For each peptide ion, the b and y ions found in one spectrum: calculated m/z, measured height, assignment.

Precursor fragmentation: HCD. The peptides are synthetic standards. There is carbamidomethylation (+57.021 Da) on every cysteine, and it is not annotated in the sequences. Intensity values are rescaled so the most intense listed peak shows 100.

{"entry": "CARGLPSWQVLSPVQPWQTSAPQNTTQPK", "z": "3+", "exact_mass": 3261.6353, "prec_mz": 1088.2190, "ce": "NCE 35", "masses": [147.113, 244.166, 372.224, 388.176, 445.198, 464.727, 528.756, 558.282, 574.320, 578.290, 655.334, 688.362, 742.366, 816.421, 913.474, 928.446, 984.511, 1056.504, 1071.543, 1155.573, 1172.591, 1268.657, 1300.649, 1355.689, 1583.781, 1679.869], "heights": [17, 63, 7, 17, 16, 18, 23, 52, 12, 17, 9, 16, 47, 9, 100, 33, 22, 39, 28, 26, 23, 17, 10, 26, 15, 19], "ion": ["y1", "y2", "y3", "b3", "b4", "b8++", "b9++", "b5", "y5", "b10++", "b6", "y6", "b7", "y7", "y8", "b8", "y9", "b9", "y10", "b10", "y11", "b11", "y12", "b12", "y14", "b15"]}

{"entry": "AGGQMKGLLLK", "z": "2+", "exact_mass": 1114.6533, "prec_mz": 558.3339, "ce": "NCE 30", "masses": [129.066, 147.113, 186.087, 260.197, 314.146, 372.197, 373.281, 445.186, 465.794, 494.305, 522.815, 543.386, 573.281, 630.303, 671.481, 743.387, 802.522, 856.471, 969.555], "heights": [10, 100, 16, 41, 20, 3, 15, 12, 3, 35, 43, 21, 4, 5, 26, 37, 28, 65, 41], "ion": ["b2", "y1", "b3", "y2", "b4", "b8++", "y3", "b5", "y8++", "y9++", "y10++", "y5", "b6", "b7", "y6", "b8", "y7", "b9", "b10"]}

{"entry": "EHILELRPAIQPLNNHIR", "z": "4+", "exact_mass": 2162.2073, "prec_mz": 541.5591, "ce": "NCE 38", "masses": [175.119, 213.135, 267.109, 288.203, 380.193, 425.262, 432.246, 446.256, 493.277, 530.301, 539.305, 586.843, 595.348, 622.320, 650.872, 653.348, 766.432, 771.455, 835.976, 863.485, 892.518, 991.543, 1059.595, 1172.679], "heights": [30, 3, 76, 16, 32, 18, 2, 3, 3, 34, 27, 22, 2, 3, 7, 100, 20, 7, 14, 69, 13, 3, 4, 3], "ion": ["y1", "y3++", "b2", "y2", "b3", "y3", "y7++", "b7++", "b4", "b9++", "y4", "b10++", "y15+++", "b5", "b11++", "y5", "y6", "y13++", "y14++", "y7", "y15++", "y8", "b9", "b10"]}

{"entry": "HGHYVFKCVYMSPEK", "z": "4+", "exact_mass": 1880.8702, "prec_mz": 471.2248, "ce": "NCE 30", "masses": [147.113, 166.577, 187.108, 195.088, 230.624, 248.109, 276.155, 297.643, 332.147, 343.829, 371.177, 373.208, 376.852, 435.224, 460.240, 495.210, 515.240, 536.248, 564.774, 571.273, 591.281, 594.278, 644.807, 646.306, 694.341, 741.347, 754.344, 755.342, 853.412, 869.442, 1013.443], "heights": [30, 12, 2, 22, 2, 18, 10, 24, 54, 9, 5, 100, 8, 6, 88, 42, 25, 2, 28, 7, 68, 29, 11, 19, 3, 27, 40, 24, 11, 5, 12], "ion": ["y1", "b3++", "y3++", "b2", "y4++", "b4++", "y2", "b5++", "b3", "b8+++", "b6++", "y3", "b9+++", "b7++", "y4", "b4", "b8++", "b13+++", "b9++", "y9++", "y5", "b5", "y10++", "b10++", "y11++", "b6", "y6", "b12++", "y7", "b7", "y8"]}